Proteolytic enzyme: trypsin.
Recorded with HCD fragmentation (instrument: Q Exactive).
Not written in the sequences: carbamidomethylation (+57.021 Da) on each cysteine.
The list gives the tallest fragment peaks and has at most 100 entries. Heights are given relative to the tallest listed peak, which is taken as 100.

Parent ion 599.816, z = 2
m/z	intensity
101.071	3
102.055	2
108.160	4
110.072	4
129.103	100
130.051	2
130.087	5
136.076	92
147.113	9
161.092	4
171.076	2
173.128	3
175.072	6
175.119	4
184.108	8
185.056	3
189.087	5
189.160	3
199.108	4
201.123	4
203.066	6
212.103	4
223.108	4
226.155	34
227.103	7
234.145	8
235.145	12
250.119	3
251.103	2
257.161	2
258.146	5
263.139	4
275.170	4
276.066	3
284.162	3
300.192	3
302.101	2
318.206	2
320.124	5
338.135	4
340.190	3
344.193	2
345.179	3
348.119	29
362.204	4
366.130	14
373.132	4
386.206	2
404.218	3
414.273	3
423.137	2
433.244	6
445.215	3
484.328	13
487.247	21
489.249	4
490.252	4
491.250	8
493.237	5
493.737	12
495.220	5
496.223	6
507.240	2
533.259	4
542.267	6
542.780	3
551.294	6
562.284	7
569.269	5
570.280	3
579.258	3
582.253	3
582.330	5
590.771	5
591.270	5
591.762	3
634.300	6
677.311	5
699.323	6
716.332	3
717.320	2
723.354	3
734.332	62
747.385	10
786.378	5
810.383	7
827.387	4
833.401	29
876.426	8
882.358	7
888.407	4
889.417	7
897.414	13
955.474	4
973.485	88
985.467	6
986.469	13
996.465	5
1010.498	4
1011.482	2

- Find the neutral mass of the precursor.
  1197.617 Da = 2 × (m/z − 1.00728).

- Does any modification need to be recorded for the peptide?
  No.

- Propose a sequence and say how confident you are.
  #1 PKPELTEEQK | confident

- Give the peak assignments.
  101.071 immonium Q; 102.055 immonium E; 129.103 y1-H2O+; 130.087 y1-NH3+; 147.113 y1+; 226.155 b2+; 257.161 y2-H2O+; 258.146 y2-NH3+; 275.170 y2+; 340.190 int(PEL); 386.206 y3-H2O+; 404.218 y3+; 487.247 y8++; 533.259 y4+; 542.780 y9-NH3++; 551.294 y9++; 570.280 int(PELTE); 634.300 y5+; 699.323 int(PELTEE); 747.385 y6+; 876.426 y7+; 955.474 y8-H2O+; 973.485 y8+

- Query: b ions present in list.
  b2.

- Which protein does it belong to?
  Centrin-2 (CETN2, P41208, Homo sapiens), residues 21 to 30 (shared; other genes: 6).

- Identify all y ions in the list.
  y1, y2, y3, y4, y5, y6, y7, y8 and y9.